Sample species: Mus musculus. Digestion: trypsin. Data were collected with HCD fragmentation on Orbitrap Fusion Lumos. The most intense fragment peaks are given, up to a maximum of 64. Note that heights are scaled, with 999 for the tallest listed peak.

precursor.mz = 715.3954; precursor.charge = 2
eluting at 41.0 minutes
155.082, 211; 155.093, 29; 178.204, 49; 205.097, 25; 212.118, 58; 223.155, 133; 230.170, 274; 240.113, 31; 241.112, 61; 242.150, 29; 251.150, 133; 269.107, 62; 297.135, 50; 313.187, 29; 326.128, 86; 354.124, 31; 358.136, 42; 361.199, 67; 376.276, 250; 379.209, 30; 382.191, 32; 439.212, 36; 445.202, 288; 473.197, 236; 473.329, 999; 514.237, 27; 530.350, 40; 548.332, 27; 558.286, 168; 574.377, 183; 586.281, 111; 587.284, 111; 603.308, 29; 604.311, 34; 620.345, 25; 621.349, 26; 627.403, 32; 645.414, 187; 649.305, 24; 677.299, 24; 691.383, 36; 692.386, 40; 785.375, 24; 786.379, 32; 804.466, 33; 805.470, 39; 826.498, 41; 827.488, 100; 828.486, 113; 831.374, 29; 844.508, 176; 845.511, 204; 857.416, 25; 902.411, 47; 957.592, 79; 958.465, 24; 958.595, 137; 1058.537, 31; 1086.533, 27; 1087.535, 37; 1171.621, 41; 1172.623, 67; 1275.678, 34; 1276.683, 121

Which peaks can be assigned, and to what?
376.276 y1+ | 473.329 y2+ | 574.377 y3+ | 645.414 y4+ | 844.508 y6+ | 957.592 y7+ | 205.097 b2+ | 473.197 b4+ | 586.281 b5+ | 785.375 b7+ | 627.403 y4-H2O+ | 826.498 y6-H2O+ | 827.488 y6-NH3+ | 445.202 a4+ | 558.286 a5+ | 223.155 int(HL-CO) | 241.112 int(MH-CO) | 242.150 int(LQ) | 251.150 int(HL) | 269.107 int(MH) | 313.187 int(LQA) | 326.128 int(GMH) | 379.209 int(HLQ) | 382.191 int(MHL) | 439.212 int(GMHL) | 230.170 cleaved tag

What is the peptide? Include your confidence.
FGMHLQAATPK(tmt) (confidence 0.99)

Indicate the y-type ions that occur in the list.
y1, y2, y3, y4, y6 and y7.

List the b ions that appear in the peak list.
b2, b4, b5 and b7.

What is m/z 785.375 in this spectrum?
m/z 785.375 is labelled b7+, which refers to the first 7 residues (FGMHLQA), charge 1+.

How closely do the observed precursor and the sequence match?
The computed m/z is 715.3948; the error is therefore +0.8 ppm.